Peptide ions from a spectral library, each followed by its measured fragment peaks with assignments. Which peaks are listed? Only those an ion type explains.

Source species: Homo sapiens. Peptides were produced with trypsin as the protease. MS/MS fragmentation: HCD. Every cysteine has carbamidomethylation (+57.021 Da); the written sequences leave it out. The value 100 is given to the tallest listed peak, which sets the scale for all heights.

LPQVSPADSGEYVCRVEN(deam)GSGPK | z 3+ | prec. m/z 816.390
101.072 23 Imm-Q
102.055 16 Imm-E
129.102 100 y1-H2O+
130.086 22 y1-NH3+
133.043 13 Imm-C(cam)
136.076 37 Imm-Y
147.113 34 y1+
183.149 15 a2+
211.143 11 b2+
226.154 7 y2-H2O+
244.165 17 y2+
284.123 15 internal-PAD
301.187 13 y3+
325.187 20 internal-PQV
339.202 11 b3+
445.240 40 y5+
560.264 19 y6+
776.845 6 y14++
820.369 25 y15++
952.920 11 y18-H2O++
961.930 35 y18++
1005.448 16 y19++
1054.980 11 y20++
1203.568 5 y11+
Posterior probability: 0.99

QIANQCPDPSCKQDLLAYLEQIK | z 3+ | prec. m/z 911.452
129.102 18 y1-H2O+
133.043 8 Imm-C(cam)
136.076 13 Imm-Y
147.113 15 y1+
186.087 15 internal-AN
214.155 100 a2+
224.139 14 b2-H2O+
242.150 33 b2+
243.108 13 internal-NQ
249.159 9 internal-YL-CO
260.196 14 y2+
277.155 11 internal-YL
289.132 13 internal-CK
296.160 12 b3-NH3+
313.186 15 b3+
314.146 22 internal-ANQ
345.122 11 internal-PSC
348.190 9 internal-LAY
370.244 9 y3-H2O+
371.192 14 internal-LEQ
371.227 15 y3-NH3+
373.116 12 internal-CPD
388.255 17 y3+
403.138 9 internal-NQC
409.217 9 b4-H2O+
410.204 16 b4-NH3+
427.229 11 b4+
473.214 9 internal-PSCK
474.174 9 internal-ANQC
517.297 32 y4+
537.280 15 b5-H2O+
538.260 38 b5-NH3+
630.380 28 y5+
697.304 13 b6-H2O+
698.286 13 b6-NH3+
716.304 16 internal-PSCKQD
793.444 31 y6+
813.339 9 b14-NH3++
864.481 48 y7+
903.474 41 y15++
909.388 23 b8-H2O+
977.564 29 y8+
1090.655 16 y9+
1205.679 18 y10+
1246.098 15 y21++
1333.731 16 y11+
Posterior probability: 0.99

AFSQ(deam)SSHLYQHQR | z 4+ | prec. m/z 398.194
110.072 14 Imm-H
120.081 100 Imm-F
136.076 13 Imm-Y
175.120 9 y1+
189.088 32 internal-SQ(deam)-CO
191.119 44 a2+
199.072 2 internal-SQ(deam)-H2O
207.113 6 internal-FS-CO
217.082 17 internal-SQ(deam)
219.113 5 b2+
223.156 3 internal-HL-CO
225.099 5 internal-SH
235.109 2 internal-FS
251.151 5 internal-HL
294.121 2 internal-SSH-H2O
303.179 12 y2+
312.131 12 internal-SSH
338.182 2 internal-SHL
385.860 4 y9+++
422.725 3 y6++
423.211 8 y3-NH3+
425.218 5 internal-SSHL
440.241 16 y3+
457.887 9 y11+++
491.257 18 y7++
526.263 2 y8-NH3++
534.773 8 y8++
551.271 4 y4-NH3+
568.296 15 y4+
569.778 5 y9-NH3++
578.288 42 y9++
633.803 10 y10-H2O++
642.808 9 y10++
677.324 2 y11-H2O++
686.325 13 y11++
714.338 2 y5-NH3+
731.361 37 y5+
844.446 26 y6+
Posterior probability: 0.99

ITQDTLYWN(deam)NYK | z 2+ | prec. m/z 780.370
101.071 36 Imm-Q
129.102 16 y1-H2O+
136.075 100 Imm-Y
147.112 15 y1+
187.144 52 a2+
197.128 16 b2-H2O+
215.138 30 b2+
217.082 5 internal-DT
230.113 15 internal-TQ
244.092 33 internal-QD
310.174 22 y2+
325.186 14 b3-H2O+
345.139 25 internal-TQD
424.218 27 y3+
446.187 6 internal-TQDT
458.222 19 b4+
539.244 78 y4+
541.261 7 b5-H2O+
559.270 18 b5+
654.341 6 b6-H2O+
664.298 35 y10-H2O++
715.318 8 y11-NH3++
725.322 52 y5+
771.362 7 p-H2O++
888.385 85 y6+
1001.470 27 y7+
1102.515 34 y8+
1200.526 5 y9-NH3+
1217.540 44 y9+
1328.577 13 y10-NH3+
1345.600 26 y10+
1446.643 17 y11+
Posterior probability: 0.95